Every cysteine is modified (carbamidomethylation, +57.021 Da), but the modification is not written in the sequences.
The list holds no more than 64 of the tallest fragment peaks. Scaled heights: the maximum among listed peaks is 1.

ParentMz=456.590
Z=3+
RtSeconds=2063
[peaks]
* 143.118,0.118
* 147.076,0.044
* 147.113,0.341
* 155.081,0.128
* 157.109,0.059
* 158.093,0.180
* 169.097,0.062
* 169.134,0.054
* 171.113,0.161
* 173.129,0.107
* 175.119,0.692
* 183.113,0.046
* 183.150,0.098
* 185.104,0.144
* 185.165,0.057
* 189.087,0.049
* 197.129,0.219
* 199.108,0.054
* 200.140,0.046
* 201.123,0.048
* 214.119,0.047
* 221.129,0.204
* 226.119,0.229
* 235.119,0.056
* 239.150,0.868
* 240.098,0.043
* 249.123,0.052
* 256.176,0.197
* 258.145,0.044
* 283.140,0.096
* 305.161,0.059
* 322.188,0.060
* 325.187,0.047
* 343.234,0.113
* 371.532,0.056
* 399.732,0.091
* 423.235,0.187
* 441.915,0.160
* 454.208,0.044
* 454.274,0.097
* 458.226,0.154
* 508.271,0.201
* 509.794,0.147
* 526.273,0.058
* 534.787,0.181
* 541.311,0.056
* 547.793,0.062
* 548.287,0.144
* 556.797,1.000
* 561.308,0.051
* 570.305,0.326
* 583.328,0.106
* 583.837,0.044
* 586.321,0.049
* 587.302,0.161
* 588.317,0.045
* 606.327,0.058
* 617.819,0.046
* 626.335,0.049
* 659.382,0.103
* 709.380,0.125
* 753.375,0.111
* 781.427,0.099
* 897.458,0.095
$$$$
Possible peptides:
* VRPTSTRFTFR (0.99)
PTMs: none | Monoisotopic mass: 1366.7470 Da | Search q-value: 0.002 | From protein: Inositol-3-phosphate synthase 1 (ISYNA1, H9H004) | Protein's organism: Equus caballus | Observed mass: 1366.748 Da
Fragment annotation: 556.797 is y9 2+, 239.150 is b2-NH3, 175.119 is y1, 570.305 is y4, 221.129 is FT-CO internal, 508.271 is y8 2+, 256.176 is b2, 423.235 is y3, 158.093 is y1-NH3, 171.113 is PT-CO internal, 548.287 is y9-NH3 2+, 709.380 is y5-NH3, 781.427 is b7-NH3, 454.274 is b4, 897.458 is y7-NH3, 399.732 is b7 2+, 547.793 is y9-H2O 2+, 322.188 is y2, 157.109 is y1-H2O, 305.161 is y2-NH3, 541.311 is b5, 371.532 is y9 3+, 199.108 is PT internal, 249.123 is FT internal, 189.087 is TS internal, 626.335 is y10-NH3 2+, 588.317 is b10-H2O 2+

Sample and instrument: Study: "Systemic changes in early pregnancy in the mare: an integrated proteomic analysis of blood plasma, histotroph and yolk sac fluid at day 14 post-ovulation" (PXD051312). The biological source of the sample is Equus caballus. Digestion: trypsin. The peptide ions were fragmented by HCD.